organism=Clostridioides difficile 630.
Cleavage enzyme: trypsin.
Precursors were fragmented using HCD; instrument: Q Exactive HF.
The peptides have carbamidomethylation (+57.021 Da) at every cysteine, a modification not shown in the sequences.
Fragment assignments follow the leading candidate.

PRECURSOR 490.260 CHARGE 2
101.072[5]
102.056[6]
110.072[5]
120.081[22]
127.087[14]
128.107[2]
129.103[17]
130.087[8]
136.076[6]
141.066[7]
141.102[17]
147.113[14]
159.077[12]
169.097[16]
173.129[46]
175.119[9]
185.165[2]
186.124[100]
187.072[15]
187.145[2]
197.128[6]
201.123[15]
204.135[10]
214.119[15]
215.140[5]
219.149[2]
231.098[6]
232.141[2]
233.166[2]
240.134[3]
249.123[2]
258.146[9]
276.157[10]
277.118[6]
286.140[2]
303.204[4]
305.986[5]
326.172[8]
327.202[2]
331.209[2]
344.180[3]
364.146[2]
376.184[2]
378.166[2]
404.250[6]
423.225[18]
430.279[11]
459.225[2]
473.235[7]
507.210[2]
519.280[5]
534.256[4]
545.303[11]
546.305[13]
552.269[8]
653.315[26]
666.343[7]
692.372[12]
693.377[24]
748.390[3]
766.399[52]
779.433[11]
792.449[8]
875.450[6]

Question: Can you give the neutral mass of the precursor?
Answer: 978.505 Da, the result of (m/z minus 1.00728) times 2.

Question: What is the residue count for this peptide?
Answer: 8 amino acid residues.

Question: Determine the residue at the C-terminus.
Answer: Lysine, i.e. K.

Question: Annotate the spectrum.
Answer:
y1 +K	147.113
y2 +E	276.157
y3 +F	423.225
y4 +E	552.269
y5 +T	653.315
y6 +L	766.399
b2 +NV	214.119
b3 +L	327.202
y1-H2O	129.103
y1-NH3	130.087
y2-H2O	258.146
y4-H2O	534.256
y6-H2O	748.390
a2	186.124
internal LT-CO	187.145
internal LT-H2O	197.128
internal LT	215.140
internal TE	231.098
internal EF-CO	249.123
internal EF	277.118
internal LTE-H2O	326.172
internal LTE	344.180
internal TEF	378.166
internal TEFE	507.210
Imm-E	102.056
Imm-F	120.081

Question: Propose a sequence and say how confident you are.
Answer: NVLTEFEK
Est. probability: 99%

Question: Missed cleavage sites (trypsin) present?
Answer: Missed cleavages: none.

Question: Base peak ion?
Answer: What appears at m/z 186.124 is a2, namely the first 2 residues (NV), charge 1+, minus CO.

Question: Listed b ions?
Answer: b2 and b3.

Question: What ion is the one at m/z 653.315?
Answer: Peak m/z 653.315 -> y5: the last 5 residues (TEFEK), charge 1+.